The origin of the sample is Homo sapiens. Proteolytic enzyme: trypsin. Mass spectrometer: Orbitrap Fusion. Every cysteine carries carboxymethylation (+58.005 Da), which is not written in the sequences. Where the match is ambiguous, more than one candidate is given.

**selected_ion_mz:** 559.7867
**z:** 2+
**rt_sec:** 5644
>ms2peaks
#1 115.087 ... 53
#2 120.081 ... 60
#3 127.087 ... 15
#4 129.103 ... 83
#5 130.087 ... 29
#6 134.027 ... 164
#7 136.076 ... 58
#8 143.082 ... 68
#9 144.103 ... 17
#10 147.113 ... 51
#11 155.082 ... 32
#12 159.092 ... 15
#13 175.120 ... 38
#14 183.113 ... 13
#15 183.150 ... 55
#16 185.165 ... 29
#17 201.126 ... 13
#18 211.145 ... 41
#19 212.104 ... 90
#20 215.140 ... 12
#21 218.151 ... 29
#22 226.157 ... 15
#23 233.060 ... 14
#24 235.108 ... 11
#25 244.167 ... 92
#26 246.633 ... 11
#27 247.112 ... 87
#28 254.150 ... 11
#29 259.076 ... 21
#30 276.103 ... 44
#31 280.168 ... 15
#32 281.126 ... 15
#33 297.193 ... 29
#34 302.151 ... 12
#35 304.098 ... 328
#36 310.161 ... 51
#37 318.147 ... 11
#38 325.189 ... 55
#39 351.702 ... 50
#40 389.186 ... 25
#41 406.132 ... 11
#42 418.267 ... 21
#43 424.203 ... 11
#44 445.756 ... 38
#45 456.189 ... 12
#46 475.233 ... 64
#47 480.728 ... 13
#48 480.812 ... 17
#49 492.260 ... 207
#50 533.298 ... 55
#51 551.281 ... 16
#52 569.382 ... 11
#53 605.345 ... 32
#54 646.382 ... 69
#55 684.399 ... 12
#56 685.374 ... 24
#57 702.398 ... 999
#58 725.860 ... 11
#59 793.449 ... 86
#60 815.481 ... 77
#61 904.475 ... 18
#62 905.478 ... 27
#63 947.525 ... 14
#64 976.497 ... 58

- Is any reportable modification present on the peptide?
  No, none.

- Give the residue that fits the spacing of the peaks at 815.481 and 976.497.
  The interval measures 161.016 and matches cysteine (C) with carboxymethylation, residue mass 161.015.

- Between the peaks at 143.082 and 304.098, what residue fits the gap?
  The match is cysteine (C) with carboxymethylation: gap 161.016, residue mass 161.015.

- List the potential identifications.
  1) AACLPLPGYR (confidence 99%)

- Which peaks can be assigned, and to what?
  115.09: a2, 127.09: internal PG-CO, 136.08: immonium Y, 143.08: b2, 155.08: internal PG, 175.12: y1, 183.15: internal LP-CO, 211.15: internal LP, 233.06: internal AC, 276.10: a3, 304.10: b3, 318.15: internal PGY, 351.70: y6++, 475.23: y4-NH3, 492.26: y4, 551.28: p-NH3++, 605.35: y5, 685.37: y6-NH3, 702.40: y6, 815.48: y7, 976.50: y8

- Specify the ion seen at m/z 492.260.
  Peak m/z 492.260 -> y4: the last 4 residues (PGYR), charge 1+.

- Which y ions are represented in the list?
  y1, y4, y5, y6, y7 and y8.

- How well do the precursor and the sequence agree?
  Error -0.1 ppm vs. calculated m/z 559.7868.

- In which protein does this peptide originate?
  Plastin-2 (LCP1, P13796), residues 40 to 49.